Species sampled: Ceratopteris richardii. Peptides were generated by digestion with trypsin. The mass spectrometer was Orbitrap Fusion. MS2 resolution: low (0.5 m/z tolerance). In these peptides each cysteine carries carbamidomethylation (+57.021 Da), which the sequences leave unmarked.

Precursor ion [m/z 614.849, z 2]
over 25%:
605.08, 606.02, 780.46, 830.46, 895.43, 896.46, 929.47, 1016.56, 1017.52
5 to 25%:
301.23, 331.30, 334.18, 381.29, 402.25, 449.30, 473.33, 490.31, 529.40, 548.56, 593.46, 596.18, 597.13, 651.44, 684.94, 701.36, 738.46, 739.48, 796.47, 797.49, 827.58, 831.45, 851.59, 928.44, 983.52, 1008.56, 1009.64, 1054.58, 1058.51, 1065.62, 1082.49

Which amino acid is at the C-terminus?
That is arginine (R).

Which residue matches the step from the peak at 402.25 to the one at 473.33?
The distance between the peaks is 71.08, which fits the residue mass of alanine (A), 71.04.

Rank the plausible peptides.
VLSVEDIAAGVR
Estimated confidence: very strong

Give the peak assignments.
331.30 [y3] | 381.29 [b4-H2O] | 402.25 [y4] | 473.33 [y5] | 606.02 [parent-H2O²⁺] | 701.36 [y7] | 738.46 [b7-H2O] | 827.58 [b8] | 830.46 [y8] | 831.45 [y8 M+1] | 929.47 [y9] | 1016.56 [y10] | 1017.52 [y10 M+1] | 1054.58 [b11]

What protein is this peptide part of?
FAD-binding FR-type domain-containing protein (KP509_26G038500, A0A8T2RK59), residues 112 to 123.

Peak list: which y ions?
y3, y4, y5, y7, y8, y9 and y10.

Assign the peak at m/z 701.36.
At m/z 701.36 the ion is y7, which denotes the last 7 residues (DIAAGVR), charge 1+.